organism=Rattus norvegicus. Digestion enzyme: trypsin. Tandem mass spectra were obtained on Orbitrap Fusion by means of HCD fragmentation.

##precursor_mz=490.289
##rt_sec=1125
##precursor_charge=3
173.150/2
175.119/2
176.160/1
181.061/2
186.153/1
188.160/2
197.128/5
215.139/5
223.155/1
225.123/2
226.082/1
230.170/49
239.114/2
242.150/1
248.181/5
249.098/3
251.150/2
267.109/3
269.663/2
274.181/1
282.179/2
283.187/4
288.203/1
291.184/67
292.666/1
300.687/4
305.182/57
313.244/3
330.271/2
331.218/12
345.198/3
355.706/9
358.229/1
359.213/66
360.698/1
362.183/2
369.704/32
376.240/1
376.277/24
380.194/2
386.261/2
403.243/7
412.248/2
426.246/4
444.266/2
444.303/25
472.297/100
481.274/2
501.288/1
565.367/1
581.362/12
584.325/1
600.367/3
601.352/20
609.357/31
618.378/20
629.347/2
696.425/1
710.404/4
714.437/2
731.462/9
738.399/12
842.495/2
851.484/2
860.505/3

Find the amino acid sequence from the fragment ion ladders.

Taking the precursor at m/z 490.289 with its charge of 3+, we get a neutral mass of 1467.845 Da.

The y ions, taken from the C-terminus, build up from water plus a proton (19.018):
y1 376.277: +357.259 = K(+229.16)
y3 618.378: +242.101 = a gap, perhaps N + Q
y4 731.462: +113.084 = L/I
y5 860.505: +129.043 = E
Gap from the last y ion to MH+: 608.35 = a gap that this step does not resolve

b ions in order from the N-terminus, measured from a proton (1.007):
b1 359.213: +358.206 = E with the terminal +229.16
b2 472.297: +113.084 = L/I
b3 609.357: +137.060 = H
b4 738.399: +129.042 = E
b5 851.484: +113.085 = L/I
Subtracting water and the last b ion from MH+: 599.36 = a gap that this step does not resolve

Reading, N- to C-terminus: [+229.1629]-ELHEL[242.101 Da]K[+229.1629] (unresolved stretches are given as masses). L = Leu or Ile.

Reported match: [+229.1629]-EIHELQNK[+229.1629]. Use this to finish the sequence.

- QN: calculated 242.102, observed 242.101
Whole peptide: calculated 1467.845 Da, measured 1467.845.

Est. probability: 99%
Ion assignments: 376.277 -> y1; 618.378 -> y3; 731.462 -> y4; 860.505 -> y5; 359.213 -> b1; 472.297 -> b2; 609.357 -> b3; 305.182 -> b3++; 738.399 -> b4; 369.704 -> b4++; 851.484 -> b5; 426.246 -> b5++; 600.367 -> y3-H2O; 601.352 -> y3-NH3; 714.437 -> y4-NH3; 842.495 -> y5-H2O; 360.698 -> b4-H2O++; 481.274 -> b6-H2O++; 331.218 -> a1; 444.303 -> a2; 581.362 -> a3; 710.404 -> a4; 223.155 -> internal IH-CO; 239.114 -> internal HE-CO; 242.150 -> internal LQ; 249.098 -> internal HE-H2O; 251.150 -> internal IH; 267.109 -> internal HE; 362.183 -> internal IHE-H2O; 380.194 -> internal IHE; 230.170 -> intact tag